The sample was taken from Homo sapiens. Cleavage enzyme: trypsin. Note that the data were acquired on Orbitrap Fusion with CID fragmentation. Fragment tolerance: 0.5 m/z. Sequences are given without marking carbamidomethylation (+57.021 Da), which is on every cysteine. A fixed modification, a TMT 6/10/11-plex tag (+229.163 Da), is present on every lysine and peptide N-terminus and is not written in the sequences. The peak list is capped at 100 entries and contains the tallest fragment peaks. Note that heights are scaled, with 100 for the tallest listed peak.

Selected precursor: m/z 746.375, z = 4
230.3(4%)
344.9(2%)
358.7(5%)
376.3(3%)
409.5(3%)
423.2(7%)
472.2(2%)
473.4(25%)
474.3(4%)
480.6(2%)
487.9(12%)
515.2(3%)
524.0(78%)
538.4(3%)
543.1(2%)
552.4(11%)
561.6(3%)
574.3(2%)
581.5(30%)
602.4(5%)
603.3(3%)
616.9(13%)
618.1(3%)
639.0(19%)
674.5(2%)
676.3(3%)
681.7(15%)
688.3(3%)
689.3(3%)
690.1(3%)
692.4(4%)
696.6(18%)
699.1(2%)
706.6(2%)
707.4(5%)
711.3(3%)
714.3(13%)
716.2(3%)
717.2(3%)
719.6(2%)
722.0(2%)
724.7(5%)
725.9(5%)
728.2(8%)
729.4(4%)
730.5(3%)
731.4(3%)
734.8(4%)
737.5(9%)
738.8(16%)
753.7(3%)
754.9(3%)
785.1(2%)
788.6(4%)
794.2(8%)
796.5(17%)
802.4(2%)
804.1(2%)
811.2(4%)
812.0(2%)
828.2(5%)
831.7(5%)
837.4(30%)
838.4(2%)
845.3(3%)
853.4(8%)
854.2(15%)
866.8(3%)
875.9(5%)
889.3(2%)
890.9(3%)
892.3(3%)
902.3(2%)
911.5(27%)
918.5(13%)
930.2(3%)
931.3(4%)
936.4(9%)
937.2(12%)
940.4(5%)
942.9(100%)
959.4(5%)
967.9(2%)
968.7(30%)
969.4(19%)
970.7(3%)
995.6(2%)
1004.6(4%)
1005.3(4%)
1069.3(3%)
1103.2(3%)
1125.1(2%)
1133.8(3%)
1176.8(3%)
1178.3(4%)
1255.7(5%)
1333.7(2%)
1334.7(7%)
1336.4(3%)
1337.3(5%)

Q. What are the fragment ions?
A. 376.3: y1, 473.4: y2, 474.3: y2+i, 487.9: b4^2, 524.0: y5^2, 552.4: b5^2, 581.5: y6^2, 602.4: y3, 616.9: b6^2, 639.0: y7^2, 681.7: b7^2, 696.6: y8^2, 738.8: b8^2, 796.5: b9^2, 837.4: b15^3, 854.2: b10^2, 911.5: b11^2, 968.7: b12^2

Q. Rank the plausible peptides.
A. KEEEEEEDDDDDSKEPK
Probability: 99%

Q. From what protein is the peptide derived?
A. Chromodomain-helicase-DNA-binding protein 4 (CHD4, Q14839), residues 133 to 149.

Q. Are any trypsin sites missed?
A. 2 found, after K1 and K14.